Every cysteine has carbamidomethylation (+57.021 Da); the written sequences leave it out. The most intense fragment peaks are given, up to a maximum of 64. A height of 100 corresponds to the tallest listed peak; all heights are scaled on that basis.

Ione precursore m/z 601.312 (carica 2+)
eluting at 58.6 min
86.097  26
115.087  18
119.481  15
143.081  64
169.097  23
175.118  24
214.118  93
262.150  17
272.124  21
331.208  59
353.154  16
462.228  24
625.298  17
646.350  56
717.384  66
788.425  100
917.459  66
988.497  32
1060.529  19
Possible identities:
- AAAAEAAALAESR (confidence 99%)
Formula: C49H84N16O19 | Calculated mass: 1200.6099 Da | Explained intensity: 80% | Cleavages seen: 9 of 12 | Taxon: Chlamydomonas reinhardtii | Precursor neutral mass: 1200.609 Da | Stretches of unproven order: A8-L9, A10-E11
Identified fragments:
y1 175.118
y2 262.150
y4 462.228
y6 646.350
y7 717.384
y8 788.425
y9 917.459
y10 988.497
b2 143.081
b3 214.118
a2 115.087
int. AAE 272.124
immonium L/I 86.097

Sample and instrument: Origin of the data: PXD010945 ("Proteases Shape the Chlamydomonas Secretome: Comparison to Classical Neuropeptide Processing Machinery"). The material is from Chlamydomonas reinhardtii. Sample conditions: material: soluble secretome of mating gametes; extract: SDS-PAGE gel slice, tryptic digest. Cleavage enzyme: trypsin. For these measurements the instrument was Orbitrap Fusion.